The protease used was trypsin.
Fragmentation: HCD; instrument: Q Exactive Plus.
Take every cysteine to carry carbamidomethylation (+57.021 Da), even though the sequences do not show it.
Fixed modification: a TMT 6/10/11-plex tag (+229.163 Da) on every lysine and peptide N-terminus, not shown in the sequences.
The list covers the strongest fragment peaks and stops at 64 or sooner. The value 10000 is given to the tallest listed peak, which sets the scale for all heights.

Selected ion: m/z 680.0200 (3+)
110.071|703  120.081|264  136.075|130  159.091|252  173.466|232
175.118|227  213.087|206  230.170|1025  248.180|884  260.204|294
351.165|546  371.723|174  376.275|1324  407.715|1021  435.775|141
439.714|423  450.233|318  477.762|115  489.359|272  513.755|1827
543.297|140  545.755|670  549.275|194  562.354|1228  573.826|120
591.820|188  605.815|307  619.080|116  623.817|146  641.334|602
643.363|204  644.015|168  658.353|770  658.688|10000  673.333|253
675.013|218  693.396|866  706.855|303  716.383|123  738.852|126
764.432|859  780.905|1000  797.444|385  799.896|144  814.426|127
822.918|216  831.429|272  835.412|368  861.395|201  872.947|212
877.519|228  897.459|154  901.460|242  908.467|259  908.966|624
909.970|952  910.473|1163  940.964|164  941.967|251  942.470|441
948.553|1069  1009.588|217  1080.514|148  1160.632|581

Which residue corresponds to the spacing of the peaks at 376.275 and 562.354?
Here the gap is 186.079, a match for tryptophan (W) with its residue mass of 186.079.

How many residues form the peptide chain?
13 residues.

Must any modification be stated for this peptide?
Yes (oxidation on M1).

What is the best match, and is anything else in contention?
M(+15.99)TERDPDALAMWK
Posterior probability: 0.99

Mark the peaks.
immonium W 159.091
tag ion 230.170
y1 376.275
b5^2 439.714
b3-CH4SO 543.297
b7^2 545.755
y2 562.354
precursor-CH4SO^3 658.688
b10^2 673.333
y3 693.396
y10^2 716.383
b11^2 738.852
y4 764.432
y11^2 780.905
b5-CH4SO 814.426
y12-NH3^2 822.918
y12^2 831.429
b5-NH3 861.395
y5 877.519
y6 948.553
y8 1160.632

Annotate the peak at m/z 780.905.
That peak, m/z 780.905, is y11^2: the last 11 residues (ERDPDALAMWK), charge 2+.

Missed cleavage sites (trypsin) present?
1 (after R4).

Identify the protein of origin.
arginine--tRNA ligase (CTHT_0039930, G0S8Q1, Chaetomium thermophilum), residues 282 to 294.